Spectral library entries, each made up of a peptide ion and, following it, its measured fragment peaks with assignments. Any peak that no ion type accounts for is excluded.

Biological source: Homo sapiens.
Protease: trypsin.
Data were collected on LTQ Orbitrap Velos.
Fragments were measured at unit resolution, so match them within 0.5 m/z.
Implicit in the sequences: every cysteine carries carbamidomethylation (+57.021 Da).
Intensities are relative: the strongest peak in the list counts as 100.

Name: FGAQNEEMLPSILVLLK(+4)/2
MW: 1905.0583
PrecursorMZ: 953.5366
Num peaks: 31
377.26 4 y3+
476.38 4 y4+
501.16 6 b5-NH3+
589.38 7 y5+
630.23 11 b6-NH3+ or y11++
647.25 6 b6+
758.33 6 b7-H2O+
759.25 12 b7-NH3+
760.28 6 b7-NH3+ M+1
776.27 6 b7+
886.56 100 y8+
887.57 40 y8+ M+1
890.32 13 b8-NH3+
907.36 13 b8+
999.63 42 y9+
1000.63 19 y9+ M+1
1002.37 9 b9-H2O+
1003.33 19 b9-NH3+
1004.33 7 b9-NH3+ M+1
1020.29 32 b9+
1021.37 11 b9+ M+1
1130.64 32 y10+
1131.64 18 y10+ M+1
1259.65 39 y11+
1260.67 21 y11+ M+1
1317.60 5 b12+
1388.69 13 y12+
1389.72 8 y12+ M+1
1502.70 15 y13+
1503.72 12 y13+ M+1
1529.62 6 b14+
P(correct): 99%